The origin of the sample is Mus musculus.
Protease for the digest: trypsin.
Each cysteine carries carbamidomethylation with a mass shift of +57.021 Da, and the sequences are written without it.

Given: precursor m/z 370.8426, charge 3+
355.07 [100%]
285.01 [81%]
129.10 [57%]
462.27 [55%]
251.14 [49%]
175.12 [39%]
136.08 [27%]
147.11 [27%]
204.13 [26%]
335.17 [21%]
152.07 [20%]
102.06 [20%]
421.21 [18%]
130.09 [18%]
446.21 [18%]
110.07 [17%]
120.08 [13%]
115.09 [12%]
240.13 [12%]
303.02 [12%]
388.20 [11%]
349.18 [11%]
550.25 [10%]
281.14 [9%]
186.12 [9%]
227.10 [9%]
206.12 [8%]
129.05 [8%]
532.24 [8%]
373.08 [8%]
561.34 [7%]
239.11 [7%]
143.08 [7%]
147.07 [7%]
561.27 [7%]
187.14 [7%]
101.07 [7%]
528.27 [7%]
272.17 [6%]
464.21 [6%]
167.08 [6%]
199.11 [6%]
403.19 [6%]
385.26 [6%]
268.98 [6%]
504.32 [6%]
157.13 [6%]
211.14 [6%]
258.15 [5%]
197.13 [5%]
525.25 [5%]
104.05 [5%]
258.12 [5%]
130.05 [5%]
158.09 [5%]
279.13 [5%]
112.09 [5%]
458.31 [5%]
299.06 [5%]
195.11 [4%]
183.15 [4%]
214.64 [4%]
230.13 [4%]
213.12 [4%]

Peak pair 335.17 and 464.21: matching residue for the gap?
gap=129.04; residue=glutamate (E); residue mass=129.04

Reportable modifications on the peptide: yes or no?
None.

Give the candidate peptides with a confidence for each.
KEYEPEMGK (99%)

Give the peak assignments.
102.06,E immonium
104.05,M immonium
129.10,y1-H2O+
130.09,y1-NH3+
136.08,Y immonium
147.11,y1+
186.12,y2-H2O+
204.13,y2+
240.13,b2-H2O+
281.14,y5++
335.17,y3+
403.19,b3-H2O+
421.21,b3+
446.21,y4-H2O+
464.21,y4+
532.24,b4-H2O+
550.25,b4+
561.27,y5+

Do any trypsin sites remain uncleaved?
1 left uncut: after K1.

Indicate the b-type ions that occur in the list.
b3 and b4.